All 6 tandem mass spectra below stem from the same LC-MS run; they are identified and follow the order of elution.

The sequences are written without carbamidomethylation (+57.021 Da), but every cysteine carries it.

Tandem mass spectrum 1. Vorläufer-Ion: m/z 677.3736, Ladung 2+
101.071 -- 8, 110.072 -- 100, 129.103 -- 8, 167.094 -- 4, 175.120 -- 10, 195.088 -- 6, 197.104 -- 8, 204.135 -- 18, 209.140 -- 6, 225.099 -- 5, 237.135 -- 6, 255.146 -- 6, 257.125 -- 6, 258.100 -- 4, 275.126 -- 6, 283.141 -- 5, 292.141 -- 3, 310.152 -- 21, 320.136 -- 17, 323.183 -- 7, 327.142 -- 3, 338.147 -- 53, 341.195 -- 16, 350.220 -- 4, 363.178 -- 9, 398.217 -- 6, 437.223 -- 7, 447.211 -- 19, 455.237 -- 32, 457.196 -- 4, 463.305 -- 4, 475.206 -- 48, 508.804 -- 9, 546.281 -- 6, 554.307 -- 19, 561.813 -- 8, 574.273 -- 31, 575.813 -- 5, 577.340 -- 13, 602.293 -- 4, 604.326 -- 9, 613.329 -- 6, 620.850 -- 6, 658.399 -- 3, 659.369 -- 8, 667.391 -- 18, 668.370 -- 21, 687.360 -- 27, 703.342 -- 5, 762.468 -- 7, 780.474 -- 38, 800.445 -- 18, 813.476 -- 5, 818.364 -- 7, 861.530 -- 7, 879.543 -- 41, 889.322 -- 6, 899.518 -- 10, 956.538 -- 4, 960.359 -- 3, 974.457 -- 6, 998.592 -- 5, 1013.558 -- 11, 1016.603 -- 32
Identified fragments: 204.135 -> y2 +GK | 341.195 -> y3 +H | 398.217 -> y4 +G | 455.237 -> y5 +G | 554.307 -> y6 +V | 667.391 -> y7 +L | 780.474 -> y8 +L | 879.543 -> y9 +V | 1016.603 -> y10 +H | 508.804 -> y10²⁺ | 577.340 -> y11²⁺ +H | 620.850 -> y12²⁺ +S | 338.147 -> b3 +[Acetyl]-ASH | 475.206 -> b4 +H | 574.273 -> b5 +V | 687.360 -> b6 +L | 800.445 -> b7 +L | 899.518 -> b8 +V | 956.538 -> b9 +G | 1013.558 -> b10 +G | 575.813 -> b11²⁺ +H | 604.326 -> b12²⁺ +G | 129.103 -> y1-H2O | 323.183 -> y3-H2O | 320.136 -> b3-H2O | 457.196 -> b4-H2O | 310.152 -> a3 | 447.211 -> a4 | 546.281 -> a5 | 659.369 -> a6 | 668.370 -> precursor-H2O²⁺ | 167.094 -> int. GH-CO | 195.088 -> int. GH | 197.104 -> int. SH-CO | 209.140 -> int. HV-CO | 225.099 -> int. SH | 237.135 -> int. HV | 275.126 -> int. HH | 350.220 -> int. HVL | 463.305 -> int. HVLL | 110.072 -> imm H
Best match: [Acetyl]-ASHHVLLVGGHGK
ID confidence: 99%
Bonds covered: 12 of 12; Taxon: Gibberella zeae

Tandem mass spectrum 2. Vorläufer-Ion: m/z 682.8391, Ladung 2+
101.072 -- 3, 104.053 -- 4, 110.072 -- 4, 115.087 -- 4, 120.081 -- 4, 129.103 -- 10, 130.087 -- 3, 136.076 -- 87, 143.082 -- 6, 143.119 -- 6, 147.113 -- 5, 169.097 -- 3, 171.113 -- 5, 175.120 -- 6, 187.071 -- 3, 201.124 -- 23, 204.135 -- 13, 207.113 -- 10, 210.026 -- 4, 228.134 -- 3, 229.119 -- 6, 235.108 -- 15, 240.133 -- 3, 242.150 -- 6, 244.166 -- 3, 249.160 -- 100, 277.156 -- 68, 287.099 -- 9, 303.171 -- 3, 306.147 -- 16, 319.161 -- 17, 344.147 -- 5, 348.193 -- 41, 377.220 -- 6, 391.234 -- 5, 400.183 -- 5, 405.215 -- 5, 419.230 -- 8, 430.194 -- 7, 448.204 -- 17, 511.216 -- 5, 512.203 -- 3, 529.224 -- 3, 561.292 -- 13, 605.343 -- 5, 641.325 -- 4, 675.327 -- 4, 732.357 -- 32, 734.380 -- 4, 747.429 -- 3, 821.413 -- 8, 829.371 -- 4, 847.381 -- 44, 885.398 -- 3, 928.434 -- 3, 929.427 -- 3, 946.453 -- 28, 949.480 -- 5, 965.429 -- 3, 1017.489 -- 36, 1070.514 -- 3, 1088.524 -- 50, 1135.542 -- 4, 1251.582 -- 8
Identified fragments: 147.113 -> y1 +K | 204.135 -> y2 +G | 319.161 -> y3 +D | 448.204 -> y4 +E | 561.292 -> y5 +L | 675.327 -> y6 +N | 732.357 -> y7 +G | 847.381 -> y8 +D | 946.453 -> y9 +V | 1017.489 -> y10 +A | 1088.524 -> y11 +A | 1251.582 -> y12 +Y | 277.156 -> b2 +IY | 348.193 -> b3 +A | 419.230 -> b4 +A | 129.103 -> y1-H2O | 130.087 -> y1-NH3 | 430.194 -> y4-H2O | 829.371 -> y8-H2O | 928.434 -> y9-H2O | 929.427 -> y9-NH3 | 1070.514 -> y11-H2O | 249.160 -> a2 | 391.234 -> a4 | 115.087 -> int. AA-CO | 143.082 -> int. AA | 143.119 -> int. AV-CO | 171.113 -> int. AV | 207.113 -> int. YA-CO | 228.134 -> int. NL | 235.108 -> int. YA | 242.150 -> int. AAV | 287.099 -> int. DGN | 306.147 -> int. YAA | 400.183 -> int. DGNL | 405.215 -> int. YAAV | 136.076 -> imm Y
Best match: IYAAVDGNLEDGK
ID confidence: 99%
Bonds covered: 12 of 12; Taxon: Gibberella zeae

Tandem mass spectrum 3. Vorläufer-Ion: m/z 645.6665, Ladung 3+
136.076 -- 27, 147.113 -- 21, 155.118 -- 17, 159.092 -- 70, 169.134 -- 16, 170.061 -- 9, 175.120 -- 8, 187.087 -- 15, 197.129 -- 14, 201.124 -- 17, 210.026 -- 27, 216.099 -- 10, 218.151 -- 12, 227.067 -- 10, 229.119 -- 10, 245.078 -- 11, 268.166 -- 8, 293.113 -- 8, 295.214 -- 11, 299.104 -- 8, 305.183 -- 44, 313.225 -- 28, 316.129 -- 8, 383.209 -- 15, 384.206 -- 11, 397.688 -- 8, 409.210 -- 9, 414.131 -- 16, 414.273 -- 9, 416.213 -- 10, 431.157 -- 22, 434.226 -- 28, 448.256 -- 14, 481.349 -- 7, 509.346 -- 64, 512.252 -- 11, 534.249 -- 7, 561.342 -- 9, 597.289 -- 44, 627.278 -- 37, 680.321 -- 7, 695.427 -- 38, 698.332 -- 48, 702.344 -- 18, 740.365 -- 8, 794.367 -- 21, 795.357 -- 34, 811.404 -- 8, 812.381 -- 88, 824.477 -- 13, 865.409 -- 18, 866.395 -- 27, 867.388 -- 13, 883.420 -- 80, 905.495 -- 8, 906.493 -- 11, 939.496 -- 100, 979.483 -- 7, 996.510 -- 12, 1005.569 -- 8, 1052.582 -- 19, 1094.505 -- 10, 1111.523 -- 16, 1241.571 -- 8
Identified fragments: 147.113 -> y1 +K | 218.151 -> y2 +A | 305.183 -> y3 +S | 434.226 -> y4 +E | 597.289 -> y5 +Y | 698.332 -> y6 +T | 812.381 -> y7 +N | 883.420 -> y8 +A | 996.510 -> y9 +L | 1111.523 -> y10 +D | 313.225 -> b3 +KLA | 509.346 -> b5 +PV | 695.427 -> b6 +W | 824.477 -> b7 +E | 939.496 -> b8 +D | 1052.582 -> b9 +L | 201.124 -> y2-NH3 | 416.213 -> y4-H2O | 680.321 -> y6-H2O | 794.367 -> y7-H2O | 795.357 -> y7-NH3 | 397.688 -> y7-H2O²⁺ | 865.409 -> y8-H2O | 866.395 -> y8-NH3 | 979.483 -> y9-NH3 | 1094.505 -> y10-NH3 | 295.214 -> b3-H2O | 197.129 -> b4-NH3²⁺ | 481.349 -> a5 | 216.099 -> int. NT | 227.067 -> int. ED-H2O | 229.119 -> int. DL | 245.078 -> int. ED | 268.166 -> int. APV | 293.113 -> int. YE | 316.129 -> int. WE | 383.209 -> int. PVW | 431.157 -> int. WED | 512.252 -> int. PVWE | 627.278 -> int. PVWED | 740.365 -> int. PVWEDL | 136.076 -> imm Y | 159.092 -> imm W
Best match: KLAPVWEDLANTYESAK
ID confidence: 99%
Bonds covered: 13 of 16; Taxon: Gibberella zeae

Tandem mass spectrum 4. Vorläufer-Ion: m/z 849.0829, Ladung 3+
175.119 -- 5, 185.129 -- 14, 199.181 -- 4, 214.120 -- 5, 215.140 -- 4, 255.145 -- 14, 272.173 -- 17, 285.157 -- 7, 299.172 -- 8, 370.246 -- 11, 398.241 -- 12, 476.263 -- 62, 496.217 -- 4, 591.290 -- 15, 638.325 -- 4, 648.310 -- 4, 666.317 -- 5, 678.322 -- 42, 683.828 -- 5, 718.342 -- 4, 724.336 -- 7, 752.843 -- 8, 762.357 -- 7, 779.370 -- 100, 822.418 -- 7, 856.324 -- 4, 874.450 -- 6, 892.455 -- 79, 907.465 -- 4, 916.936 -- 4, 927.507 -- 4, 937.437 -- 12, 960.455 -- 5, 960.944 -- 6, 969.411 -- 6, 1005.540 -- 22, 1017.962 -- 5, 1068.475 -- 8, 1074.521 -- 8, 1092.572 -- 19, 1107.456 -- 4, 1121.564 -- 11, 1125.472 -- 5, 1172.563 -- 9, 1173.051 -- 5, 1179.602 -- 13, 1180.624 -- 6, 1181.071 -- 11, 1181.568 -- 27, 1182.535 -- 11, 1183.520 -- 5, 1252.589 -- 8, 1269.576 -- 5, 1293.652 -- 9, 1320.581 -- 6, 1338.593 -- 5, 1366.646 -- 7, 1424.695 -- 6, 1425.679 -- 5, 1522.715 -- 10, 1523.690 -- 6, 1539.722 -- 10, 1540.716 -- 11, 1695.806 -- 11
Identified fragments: 175.119 -> y1 +R | 272.173 -> y2 +P | 476.263 -> y4 +GF | 591.290 -> y5 +D | 678.322 -> y6 +S | 779.370 -> y7 +T | 892.455 -> y8 +L | 1005.540 -> y9 +L | 1092.572 -> y10 +S | 1179.602 -> y11 +S | 1293.652 -> y12 +N | 1424.695 -> y13 +M | 1539.722 -> y14 +D | 1695.806 -> y16 +GV | 916.936 -> y17²⁺ +H | 960.455 -> y18²⁺ +S | 1017.962 -> y19²⁺ +D | 1181.071 -> y23²⁺ | 185.129 -> b2 +AL | 299.172 -> b4 +GG | 398.241 -> b5 +V | 907.465 -> b10 | 1121.564 -> b12 +VD | 1366.646 -> b14 +MN | 683.828 -> b14²⁺ | 1540.716 -> b16 +SS | 255.145 -> y2-NH3 | 874.450 -> y8-H2O | 638.325 -> y12-H2O²⁺ | 718.342 -> b15-H2O²⁺ | 1523.690 -> b16-NH3 | 370.246 -> a5 | 214.120 -> int. GGV | 215.140 -> int. LT | 1181.568 -> y23²⁺ 13C
Best match: ALGGVLDSHGVDMNSSLLTSDGFPR
ID confidence: 99%
Bonds covered: 21 of 24; Taxon: Gibberella zeae

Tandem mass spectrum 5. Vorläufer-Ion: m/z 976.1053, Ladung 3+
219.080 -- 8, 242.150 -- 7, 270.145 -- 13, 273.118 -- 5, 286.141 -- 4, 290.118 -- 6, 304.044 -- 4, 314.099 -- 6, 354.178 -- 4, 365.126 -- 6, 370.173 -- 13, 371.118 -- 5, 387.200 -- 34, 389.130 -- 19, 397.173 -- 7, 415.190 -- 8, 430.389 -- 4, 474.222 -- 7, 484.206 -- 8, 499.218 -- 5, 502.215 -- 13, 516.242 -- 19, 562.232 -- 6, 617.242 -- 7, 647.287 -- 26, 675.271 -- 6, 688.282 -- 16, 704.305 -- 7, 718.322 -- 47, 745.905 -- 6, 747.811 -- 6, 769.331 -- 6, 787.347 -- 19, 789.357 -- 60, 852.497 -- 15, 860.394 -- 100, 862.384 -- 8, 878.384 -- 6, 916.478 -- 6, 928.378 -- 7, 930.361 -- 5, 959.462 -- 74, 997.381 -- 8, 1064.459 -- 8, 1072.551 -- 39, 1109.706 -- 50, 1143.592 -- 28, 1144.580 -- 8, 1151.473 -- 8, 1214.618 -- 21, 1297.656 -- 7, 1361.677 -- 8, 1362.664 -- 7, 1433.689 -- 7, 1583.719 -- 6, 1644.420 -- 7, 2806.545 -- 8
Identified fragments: 387.200 -> y3 +PDR | 516.242 -> y4 +E | 647.287 -> y5 +M | 718.322 -> y6 +A | 789.357 -> y7 +A | 860.394 -> y8 +A | 959.462 -> y9 +V | 1072.551 -> y10 +L | 1143.592 -> y11 +A | 1214.618 -> y12 +A | 1361.677 -> y13 +M[Oxidation] | 389.130 -> b4 | 502.215 -> b5 +I | 617.242 -> b6 +D | 688.282 -> b7 +A | 787.347 -> b8 +V | 1151.473 -> b11 +CGF | 273.118 -> y2-NH3 | 370.173 -> y3-NH3 | 499.218 -> y4-NH3 | 1297.656 -> y13-CH4SO | 314.099 -> b3-H2O | 371.118 -> b4-H2O | 484.206 -> b5-H2O | 769.331 -> b8-H2O | 474.222 -> a5 | 219.080 -> int. AM[Oxidation] | 242.150 -> int. VAA | 286.141 -> int. GID | 290.118 -> int. AAM[Oxidation] | 365.126 -> int. CGF
Best match: DSEGIDAVCGFSQGAAM[Oxidation]AALVAAAMEPDR
ID confidence: 99%
Bonds covered: 17 of 28

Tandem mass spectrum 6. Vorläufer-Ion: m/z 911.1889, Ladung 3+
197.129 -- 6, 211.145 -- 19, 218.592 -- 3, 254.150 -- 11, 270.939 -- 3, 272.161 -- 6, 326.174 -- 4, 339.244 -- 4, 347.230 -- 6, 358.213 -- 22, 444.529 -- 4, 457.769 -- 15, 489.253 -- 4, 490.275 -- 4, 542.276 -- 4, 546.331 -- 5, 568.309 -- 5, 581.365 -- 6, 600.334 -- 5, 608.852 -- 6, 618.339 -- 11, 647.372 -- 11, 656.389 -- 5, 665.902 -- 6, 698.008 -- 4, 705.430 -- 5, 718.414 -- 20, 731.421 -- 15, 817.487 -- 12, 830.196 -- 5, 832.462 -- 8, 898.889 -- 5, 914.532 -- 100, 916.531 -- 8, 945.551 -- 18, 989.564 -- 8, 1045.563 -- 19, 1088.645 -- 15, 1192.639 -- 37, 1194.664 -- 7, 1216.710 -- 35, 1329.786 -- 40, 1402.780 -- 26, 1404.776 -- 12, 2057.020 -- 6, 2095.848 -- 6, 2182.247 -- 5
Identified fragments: 347.230 -> y3 +SLK | 546.331 -> y5 +QA | 647.372 -> y6 +T | 718.414 -> y7 +A | 817.487 -> y8 +V | 914.532 -> y9 +P | 457.769 -> y9²⁺ | 1045.563 -> y10 +M | 1192.639 -> y11 +F | 1402.780 -> y13 +PI | 272.161 -> b3 +ASI | 989.564 -> b10 | 1088.645 -> b11 +V | 1216.710 -> b12 +Q | 608.852 -> b12²⁺ | 1329.786 -> b13 +L | 254.150 -> b3-H2O | 581.365 -> b6-H2O | 600.334 -> b12-NH3²⁺ | 656.389 -> b13-H2O²⁺ | 197.129 -> int. PV | 211.145 -> int. LP | 358.213 -> int. PIF | 489.253 -> int. PIFM | 490.275 -> int. PHGVV | 568.309 -> int. PVATQA | 618.339 -> int. PHGVVQ
Best match: ASILTLPHGVVQLPIFMPVATQASLK
ID confidence: 99%
Bonds covered: 13 of 25; Taxon: Gibberella zeae

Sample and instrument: The material is from Fusarium graminearum. Experimental condition: extract: stress granule-enriched fraction. Protein digestion was performed with trypsin. The measurements were made on Q Exactive.